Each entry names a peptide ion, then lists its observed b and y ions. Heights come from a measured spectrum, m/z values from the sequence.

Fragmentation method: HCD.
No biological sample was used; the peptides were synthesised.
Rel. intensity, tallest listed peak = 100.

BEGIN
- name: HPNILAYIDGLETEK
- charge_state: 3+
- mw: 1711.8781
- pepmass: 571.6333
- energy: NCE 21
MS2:
(147.113, 2) y1 | (235.119, 2) b2 | (276.155, 1) y2 |
(288.169, 6) b5(2+) | (310.169, 1) y5(2+) | (323.687, 10) b6(2+) |
(338.679, 1) y6(2+) | (349.162, 1) b3 | (377.203, 5) y3 |
(396.193, 8) y7(2+) | (405.219, 26) b7(2+) | (452.735, 19) y8(2+) |
(461.761, 15) b8(2+) | (462.246, 14) b4 | (506.246, 11) y4 |
(519.274, 2) b9(2+) | (534.266, 13) y9(2+) | (547.785, 3) b10(2+) |
(569.785, 2) y10(2+) | (575.330, 11) b5 | (604.327, 2) b11(2+) |
(619.330, 6) y5 | (626.327, 1) y11(2+) | (646.367, 59) b6 |
(668.848, 1) b12(2+) | (676.351, 36) y6 | (719.372, 1) b13(2+) |
(788.417, 1) y14(2+) | (791.378, 100) y7 | (809.430, 79) b7 |
(904.462, 20) y8 | (922.515, 5) b8 | (1037.542, 1) b9 |
(1067.526, 6) y9 | (1094.563, 3) b10 | (1138.563, 4) y10 |
(1207.647, 1) b11
END

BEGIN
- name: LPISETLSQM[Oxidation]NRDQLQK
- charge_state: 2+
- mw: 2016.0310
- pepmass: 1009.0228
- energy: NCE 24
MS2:
(275.171, 30) y2 | (516.314, 70) y4 | (641.350, 27) b6 |
(739.375, 23) y12(2+) | (815.399, 30) b14(2+) | (847.412, 47) y14(2+) |
(871.941, 30) b15(2+) | (903.954, 29) y15(2+) | (935.970, 100) b16(2+) |
(952.481, 73) y16(2+) | (1263.611, 38) y10 | (1477.743, 36) y12 |
(1501.732, 42) b13 | (1629.790, 31) b14
END

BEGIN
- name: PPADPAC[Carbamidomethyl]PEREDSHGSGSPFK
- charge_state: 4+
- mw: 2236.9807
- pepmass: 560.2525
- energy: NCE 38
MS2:
(147.113, 93) y1 | (195.113, 11) b2 | (266.150, 5) b3 |
(294.181, 27) y2 | (381.177, 100) b4 | (391.234, 82) y3 |
(408.704, 21) y8(2+) | (435.206, 4) y12(3+) | (452.220, 34) y9(2+) |
(478.266, 10) y4 | (520.556, 11) b14(3+) | (535.287, 17) y5 |
(539.563, 19) b15(3+) | (546.251, 3) b10(2+) | (549.267, 20) b6 |
(563.914, 5) y15(3+) | (568.574, 9) b16(3+) | (587.581, 21) b17(3+) |
(587.593, 21) y16(3+) | (616.592, 23) b18(3+) | (619.944, 59) y17(3+) |
(622.320, 23) y6 | (652.305, 11) y12(2+) | (658.287, 10) y18(3+) |
(668.285, 51) b12(2+) | (679.341, 79) y7 | (709.297, 4) b7 |
(711.801, 35) b13(2+) | (714.317, 13) y20(3+) | (765.353, 51) y14(2+) |
(780.331, 8) b14(2+) | (816.400, 5) y8 | (845.368, 26) y15(2+) |
(880.868, 24) b17(2+) | (880.886, 24) y16(2+) | (903.432, 11) y9 |
(924.384, 6) b18(2+) | (929.413, 64) y17(2+) | (986.926, 11) y18(2+) |
(1018.459, 6) y10 | (1022.445, 8) y19(2+)
END

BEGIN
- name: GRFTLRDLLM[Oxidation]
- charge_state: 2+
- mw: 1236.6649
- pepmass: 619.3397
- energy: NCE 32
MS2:
(166.053, 41) y1 | (214.130, 15) b2 | (279.137, 17) y2 |
(361.198, 3) b3 | (366.219, 10) b6(2+) | (392.221, 2) y3 |
(423.733, 100) b7(2+) | (462.246, 2) b4 | (480.275, 24) b8(2+) |
(536.817, 68) b9(2+) | (575.330, 5) b5 | (590.829, 3) y9(2+) |
(663.349, 3) y5 | (731.431, 1) b6 | (776.433, 4) y6 |
(846.458, 2) b7 | (877.481, 9) y7 | (1024.550, 17) y8 |
(1072.626, 2) b9
END